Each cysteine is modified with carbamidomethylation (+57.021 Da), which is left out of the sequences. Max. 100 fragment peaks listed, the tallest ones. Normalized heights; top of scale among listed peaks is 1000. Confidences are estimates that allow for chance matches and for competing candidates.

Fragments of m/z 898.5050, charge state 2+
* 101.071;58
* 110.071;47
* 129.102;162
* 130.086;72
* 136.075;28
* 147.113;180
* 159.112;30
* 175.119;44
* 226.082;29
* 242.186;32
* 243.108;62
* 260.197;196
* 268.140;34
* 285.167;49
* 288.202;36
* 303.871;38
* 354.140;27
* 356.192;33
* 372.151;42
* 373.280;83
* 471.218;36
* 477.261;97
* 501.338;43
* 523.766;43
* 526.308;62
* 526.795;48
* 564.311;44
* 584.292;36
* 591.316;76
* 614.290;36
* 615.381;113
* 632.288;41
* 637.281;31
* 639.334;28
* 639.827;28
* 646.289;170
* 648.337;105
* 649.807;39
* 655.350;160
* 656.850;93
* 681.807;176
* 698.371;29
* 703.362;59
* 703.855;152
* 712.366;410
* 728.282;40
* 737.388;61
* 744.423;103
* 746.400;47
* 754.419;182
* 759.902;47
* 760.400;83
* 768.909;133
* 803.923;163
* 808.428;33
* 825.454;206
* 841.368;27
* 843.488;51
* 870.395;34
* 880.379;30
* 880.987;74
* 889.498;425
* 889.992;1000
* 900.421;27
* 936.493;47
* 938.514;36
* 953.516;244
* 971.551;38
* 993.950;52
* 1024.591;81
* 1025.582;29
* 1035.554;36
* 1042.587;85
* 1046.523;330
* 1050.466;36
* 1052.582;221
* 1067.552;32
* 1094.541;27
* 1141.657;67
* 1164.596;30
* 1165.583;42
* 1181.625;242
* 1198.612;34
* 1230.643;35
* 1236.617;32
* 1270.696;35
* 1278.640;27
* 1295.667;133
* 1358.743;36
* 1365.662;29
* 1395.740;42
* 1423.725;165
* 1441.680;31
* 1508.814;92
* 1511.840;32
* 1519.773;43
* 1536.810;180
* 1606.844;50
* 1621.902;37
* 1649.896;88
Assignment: QRQLEVAQVENQLLK
Posterior probability: 99%
Formula: C77H134N24O25; Precursor mass error: +0.1 ppm; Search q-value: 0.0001; From protein: Myocardial zonula adherens protein (MYZAP, P0CAP1); Protein positions: 210-224; Organism: Homo sapiens; Order not fixed by the main ion series: Q1-R2, Q3-L4
Assigned peaks:
147.113	y1 +K
260.197	y2 +L
373.280	y3 +L
501.338	y4 +Q
615.381	y5 +N
744.423	y6 +E
843.488	y7 +V
971.551	y8 +Q
1042.587	y9 +A
1141.657	y10 +V
1270.696	y11 +E
1511.840	y13 +QL
285.167	b2 +QR
526.308	b4 +QL
655.350	b5 +E
754.419	b6 +V
825.454	b7 +A
953.516	b8 +Q
477.261	b8 2+
1052.582	b9 +V
526.795	b9 2+
1181.625	b10 +E
591.316	b10 2+
1295.667	b11 +N
648.337	b11 2+
1423.725	b12 +Q
712.366	b12 2+
1536.810	b13 +L
768.909	b13 2+
1649.896	b14 +L
129.102	y1-H2O
130.086	y1-NH3
242.186	y2-H2O
268.140	b2-NH3
737.388	b6-NH3
808.428	b7-NH3
936.493	b8-NH3
1035.554	b9-NH3
1164.596	b10-NH3
1278.640	b11-NH3
639.334	b11-H2O 2+
639.827	b11-NH3 2+
703.362	b12-H2O 2+
703.855	b12-NH3 2+
1519.773	b13-NH3
759.902	b13-H2O 2+
760.400	b13-NH3 2+
101.071	a1
1024.591	a9
1508.814	a13
1621.902	a14
889.498	precursor-H2O 2+
889.992	precursor-NH3 2+
243.108	internal-NQ
354.140	internal-ENQ-H2O
356.192	internal-NQL
372.151	internal-ENQ
471.218	internal-QVEN

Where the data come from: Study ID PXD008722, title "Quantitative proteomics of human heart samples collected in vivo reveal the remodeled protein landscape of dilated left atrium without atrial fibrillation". The sample was taken from Homo sapiens. Experimental condition: material: right atrium biopsy; clinical group: mitral valve regurgitation; fraction: 12. Enzyme: trypsin. Fragment spectra were generated by HCD and measured on Q Exactive.